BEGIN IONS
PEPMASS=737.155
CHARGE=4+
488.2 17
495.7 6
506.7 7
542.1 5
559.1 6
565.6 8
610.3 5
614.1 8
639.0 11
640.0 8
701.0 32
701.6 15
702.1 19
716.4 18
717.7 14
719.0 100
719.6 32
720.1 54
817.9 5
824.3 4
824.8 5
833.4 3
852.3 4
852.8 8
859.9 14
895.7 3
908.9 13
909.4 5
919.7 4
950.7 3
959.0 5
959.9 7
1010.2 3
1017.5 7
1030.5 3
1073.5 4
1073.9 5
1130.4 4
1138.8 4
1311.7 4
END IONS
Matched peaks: 488.2 = y5 | 542.1 = y6-NH3 | 559.1 = y6 | 824.3 = b16 2+ | 852.3 = y16 2+ | 859.9 = b17 2+ | 908.9 = y17 2+ | 959.9 = b19 2+ | 1030.5 = b11
Proposed peptide: IGSGAPVYLTAVLEYLAAEILELAGNAAR
Certainty: 0.90
Alternatives: none close
Elemental formula: C134H217N33O41
Explained intensity: 15%
Cleavages seen: 8 of 28
Neutral mass: 2944.591 Da
Stretches of unproven order: I1-A11, E14-L16, A18-E19, I20-L23, G25-R29

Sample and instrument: Organism of origin: Saccharomyces cerevisiae. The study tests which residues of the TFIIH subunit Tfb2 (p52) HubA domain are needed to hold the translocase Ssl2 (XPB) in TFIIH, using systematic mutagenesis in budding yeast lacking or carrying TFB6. Sample details: material: Rad3-protein A immunoprecipitate (TFIIH) from whole-cell extract; medium: CSM minus leucine; extract: IgG pull-down, TEV elution, trypsin digest. Proteolysis: trypsin. Instrument used: Orbitrap Eclipse. Expect fragment mass errors of up to 0.5 m/z.